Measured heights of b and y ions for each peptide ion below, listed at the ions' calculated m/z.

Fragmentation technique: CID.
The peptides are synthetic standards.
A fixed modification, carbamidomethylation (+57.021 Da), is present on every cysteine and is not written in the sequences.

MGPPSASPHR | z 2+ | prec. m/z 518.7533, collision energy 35
{175.119, 10} y1;
{286.122, 50} b3;
{376.196, 10} y7++;
{409.231, 50} y3;
{424.722, 1000} y8++;
{453.233, 120} y9++;
{470.207, 20} b5;
{496.263, 70} y4;
{541.244, 30} b6;
{567.300, 20} y5;
{628.276, 20} b7;
{654.332, 30} y6;
{751.385, 110} y7;
{848.437, 10} y8;
{862.388, 20} b9;
{905.459, 20} y9

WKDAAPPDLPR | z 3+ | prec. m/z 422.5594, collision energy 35
{272.172, 20} y2;
{286.645, 20} b5++;
{299.171, 20} y5++;
{335.171, 310} b6++;
{347.698, 1000} y6++;
{383.698, 40} b7++;
{385.256, 20} y3;
{441.211, 10} b8++;
{500.283, 40} y4;
{501.246, 10} b4;
{540.296, 20} y10++;
{572.283, 320} b5;
{597.336, 270} y5;
{694.388, 20} y6

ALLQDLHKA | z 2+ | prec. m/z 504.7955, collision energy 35
{185.128, 160} b2;
{218.150, 110} y2;
{298.213, 80} b3;
{355.209, 100} y3;
{356.193, 40} y6++;
{396.224, 10} b7++;
{412.735, 740} y7++;
{426.271, 20} b4;
{460.272, 1000} b8++;
{468.293, 80} y4;
{469.277, 360} y8++;
{541.298, 40} b5;
{583.320, 200} y5;
{654.382, 30} b6;
{711.378, 260} y6;
{791.441, 180} b7;
{824.462, 320} y7;
{919.536, 20} b8

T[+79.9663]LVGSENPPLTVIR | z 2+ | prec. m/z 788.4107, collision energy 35
{288.203, 60} y2;
{295.105, 10} b2;
{387.271, 120} y3;
{394.174, 250} b3;
{398.258, 20} y7++;
{451.195, 40} b4;
{455.279, 20} y8++;
{488.319, 260} y4;
{519.801, 30} y9++;
{538.227, 20} b5;
{563.317, 10} y10++;
{591.828, 40} y11++;
{601.403, 30} y5;
{641.362, 380} y12++;
{667.270, 60} b6;
{698.456, 120} y6;
{795.509, 1000} y7;
{878.366, 20} b8;
{909.552, 440} y8;
{1038.594, 180} y9;
{1088.502, 60} b10;
{1125.626, 120} y10;
{1182.648, 550} y11;
{1189.550, 30} b11;
{1281.716, 20} y12;
{1288.618, 20} b12;
{1401.703, 30} b13

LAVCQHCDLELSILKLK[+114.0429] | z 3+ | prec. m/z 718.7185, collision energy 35
{261.156, 120} y1;
{284.197, 30} b3;
{355.176, 20} b6++;
{364.755, 20} y5++;
{374.240, 140} y2;
{408.271, 20} y6++;
{435.191, 10} b7++;
{444.228, 20} b4;
{464.813, 60} y7++;
{492.705, 50} b8++;
{502.335, 490} y3;
{529.334, 50} y8++;
{549.247, 70} b9++;
{572.286, 90} b5;
{585.876, 50} y9++;
{613.768, 590} b10++;
{615.419, 1000} y4;
{643.390, 70} y10++;
{670.310, 380} b11++;
{709.345, 230} b6;
{723.405, 10} y11++;
{728.503, 240} y5;
{770.368, 150} b13++;
{791.935, 80} y12++;
{815.535, 510} y6;
{826.910, 160} b14++;
{855.964, 50} y13++;
{869.376, 40} b7;
{890.958, 60} b15++;
{928.619, 190} y7;
{935.979, 80} y14++;
{947.500, 310} b16++;
{984.403, 50} b8;
{985.514, 70} y15++;
{1021.032, 50} y16++;
{1057.662, 30} y8;
{1097.487, 60} b9;
{1226.529, 80} b10;
{1339.613, 10} b11

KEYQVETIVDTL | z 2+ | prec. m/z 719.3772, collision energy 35
{233.150, 50} y2;
{348.177, 70} y3;
{421.208, 20} b3;
{447.245, 90} y4;
{496.258, 30} b8++;
{545.793, 50} b9++;
{549.267, 60} b4;
{560.329, 60} y5;
{603.306, 80} b10++;
{648.335, 240} b5;
{653.830, 1000} b11++;
{661.377, 110} y6;
{777.378, 190} b6;
{790.419, 130} y7;
{878.425, 130} b7;
{889.488, 50} y8;
{991.509, 490} b8;
{1017.546, 10} y9;
{1090.578, 480} b9;
{1205.605, 140} b10

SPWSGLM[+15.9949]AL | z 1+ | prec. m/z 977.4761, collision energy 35
{350.174, 80} y3;
{371.171, 120} b3;
{458.203, 140} b4;
{463.258, 40} y4;
{515.225, 70} b5;
{520.280, 60} y5;
{607.312, 380} y6;
{628.309, 510} b6;
{775.344, 510} b7;
{793.391, 480} y7;
{846.381, 1000} b8;
{890.444, 80} y8

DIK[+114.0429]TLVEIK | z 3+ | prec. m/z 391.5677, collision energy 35
{130.602, 10} y2++;
{147.113, 20} y1;
{229.118, 220} b2;
{236.132, 70} b3++;
{244.658, 100} y4++;
{260.197, 110} y2;
{286.656, 90} b4++;
{301.200, 80} y5++;
{343.198, 650} b5++;
{351.723, 100} y6++;
{457.253, 100} b7++;
{471.256, 60} b3;
{472.792, 770} y7++;
{488.308, 1000} y4;
{513.795, 10} b8++;
{529.334, 50} y8++;
{572.304, 60} b4;
{601.392, 100} y5;
{685.388, 50} b5;
{702.440, 50} y6

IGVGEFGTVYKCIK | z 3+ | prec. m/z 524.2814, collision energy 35
{171.113, 40} b2;
{270.181, 30} b3;
{456.245, 10} b5;
{484.765, 20} y8++;
{558.299, 50} y9++;
{622.821, 40} y10++;
{651.332, 730} y11++;
{700.866, 640} y12++;
{729.376, 1000} y13++

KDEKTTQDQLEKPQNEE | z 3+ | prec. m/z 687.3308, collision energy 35
{244.129, 70} b2;
{277.103, 20} y2;
{373.172, 140} b3;
{391.146, 20} y3;
{416.214, 20} b7++;
{473.727, 320} b8++;
{493.743, 20} y8++;
{501.267, 70} b4;
{519.205, 60} y4;
{537.757, 80} b9++;
{557.772, 40} y9++;
{594.299, 190} b10++;
{602.314, 40} b5;
{615.286, 20} y10++;
{616.257, 160} y5;
{658.820, 520} b11++;
{679.315, 20} y11++;
{703.362, 40} b6;
{722.868, 110} b12++;
{729.839, 20} y12++;
{744.352, 1000} y6;
{771.394, 40} b13++;
{780.363, 30} y13++;
{831.421, 70} b7;
{835.423, 140} b14++;
{844.410, 60} y14++;
{873.395, 420} y7;
{892.445, 190} b15++;
{908.932, 200} y15++;
{946.448, 120} b8;
{956.966, 240} b16++;
{966.445, 690} y16++;
{986.479, 240} y8;
{1074.506, 40} b9;
{1114.537, 80} y9;
{1187.590, 30} b10;
{1229.564, 40} y10;
{1316.633, 50} b11

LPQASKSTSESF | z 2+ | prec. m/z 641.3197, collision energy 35
{211.144, 30} b2;
{253.118, 80} y2;
{339.203, 40} b3;
{382.161, 30} y3;
{393.187, 10} y7++;
{407.227, 10} b8++;
{410.240, 80} b4;
{450.743, 40} b9++;
{469.193, 30} y4;
{472.222, 20} y9++;
{497.272, 70} b5;
{515.264, 60} b10++;
{536.251, 80} y10++;
{558.780, 130} b11++;
{570.241, 90} y5;
{584.778, 1000} y11++;
{625.367, 80} b6;
{657.273, 10} y6;
{712.399, 30} b7;
{785.368, 90} y7;
{813.446, 90} b8;
{872.400, 150} y8;
{900.479, 40} b9;
{943.437, 170} y9;
{1029.521, 130} b10;
{1071.495, 100} y10;
{1116.553, 40} b11;
{1168.548, 10} y11